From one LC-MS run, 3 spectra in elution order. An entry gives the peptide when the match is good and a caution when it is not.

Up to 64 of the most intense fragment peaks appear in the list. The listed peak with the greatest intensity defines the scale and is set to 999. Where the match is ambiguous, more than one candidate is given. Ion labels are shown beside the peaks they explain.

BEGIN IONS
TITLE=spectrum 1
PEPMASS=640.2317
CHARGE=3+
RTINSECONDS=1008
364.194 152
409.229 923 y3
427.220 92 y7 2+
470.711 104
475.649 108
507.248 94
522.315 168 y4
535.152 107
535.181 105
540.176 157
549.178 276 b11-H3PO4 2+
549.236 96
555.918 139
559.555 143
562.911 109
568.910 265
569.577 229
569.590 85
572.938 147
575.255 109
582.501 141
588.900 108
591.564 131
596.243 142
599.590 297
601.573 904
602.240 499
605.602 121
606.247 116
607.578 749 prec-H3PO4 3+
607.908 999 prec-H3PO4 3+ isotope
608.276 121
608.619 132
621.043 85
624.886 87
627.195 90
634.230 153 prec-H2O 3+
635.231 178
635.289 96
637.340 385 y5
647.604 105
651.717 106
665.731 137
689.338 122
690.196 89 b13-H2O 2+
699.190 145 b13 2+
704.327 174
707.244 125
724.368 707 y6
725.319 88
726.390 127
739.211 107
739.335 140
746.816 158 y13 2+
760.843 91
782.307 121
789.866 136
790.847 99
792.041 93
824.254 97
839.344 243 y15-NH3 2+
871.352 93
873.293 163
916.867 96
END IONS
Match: GS(ph)SDGRGS(ph)DSESDLPHR (25%); GSS(ph)DGRGS(ph)DSESDLPHR (20%); GS(ph)SDGRGSDS(ph)ESDLPHR (20%); GSS(ph)DGRGSDS(ph)ESDLPHR (15%)
These differ only in where the modification sits.

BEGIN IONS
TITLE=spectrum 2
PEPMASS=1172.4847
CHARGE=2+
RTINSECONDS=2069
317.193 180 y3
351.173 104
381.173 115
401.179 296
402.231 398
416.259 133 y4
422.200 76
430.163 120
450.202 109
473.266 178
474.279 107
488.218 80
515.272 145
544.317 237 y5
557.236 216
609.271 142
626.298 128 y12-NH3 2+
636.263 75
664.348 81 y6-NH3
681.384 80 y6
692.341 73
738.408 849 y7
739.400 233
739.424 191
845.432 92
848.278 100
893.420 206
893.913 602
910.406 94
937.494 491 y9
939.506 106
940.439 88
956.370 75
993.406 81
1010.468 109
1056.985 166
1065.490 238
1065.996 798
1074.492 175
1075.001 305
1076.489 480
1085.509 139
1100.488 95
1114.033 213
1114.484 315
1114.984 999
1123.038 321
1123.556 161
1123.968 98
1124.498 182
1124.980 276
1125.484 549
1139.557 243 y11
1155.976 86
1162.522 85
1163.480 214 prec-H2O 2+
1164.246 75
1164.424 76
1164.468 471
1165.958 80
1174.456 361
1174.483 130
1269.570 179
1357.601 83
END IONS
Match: QSLS(ph)S(ph)ADNLESDAQGHQVAAR (40%); QS(ph)LSS(ph)ADNLESDAQGHQVAAR (25%); QS(ph)LS(ph)SADNLESDAQGHQVAAR (25%)
These differ only in where the modification sits.

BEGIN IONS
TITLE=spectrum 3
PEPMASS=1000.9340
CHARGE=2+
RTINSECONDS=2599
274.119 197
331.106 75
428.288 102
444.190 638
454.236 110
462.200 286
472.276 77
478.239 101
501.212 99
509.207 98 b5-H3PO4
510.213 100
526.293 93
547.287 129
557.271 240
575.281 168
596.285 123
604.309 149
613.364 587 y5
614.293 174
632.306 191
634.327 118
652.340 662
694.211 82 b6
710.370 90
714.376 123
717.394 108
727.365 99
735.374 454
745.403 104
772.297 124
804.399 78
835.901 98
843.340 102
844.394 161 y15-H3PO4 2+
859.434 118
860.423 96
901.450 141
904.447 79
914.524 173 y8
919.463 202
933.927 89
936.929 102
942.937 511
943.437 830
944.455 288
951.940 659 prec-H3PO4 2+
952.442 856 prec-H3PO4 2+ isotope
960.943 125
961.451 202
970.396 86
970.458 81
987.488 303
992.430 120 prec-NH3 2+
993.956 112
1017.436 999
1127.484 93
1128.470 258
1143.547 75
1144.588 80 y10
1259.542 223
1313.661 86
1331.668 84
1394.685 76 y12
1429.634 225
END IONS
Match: SQSS(ph)HSYDDSTLPLIDR (45%); SQS(ph)SHSYDDSTLPLIDR (20%); S(ph)QSSHSYDDSTLPLIDR (15%); SQSSHS(ph)YDDSTLPLIDR (5%)
These differ only in where the modification sits.

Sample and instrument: The sample was taken from Homo sapiens. Protease used: trypsin. Acquisition was done on autoflex.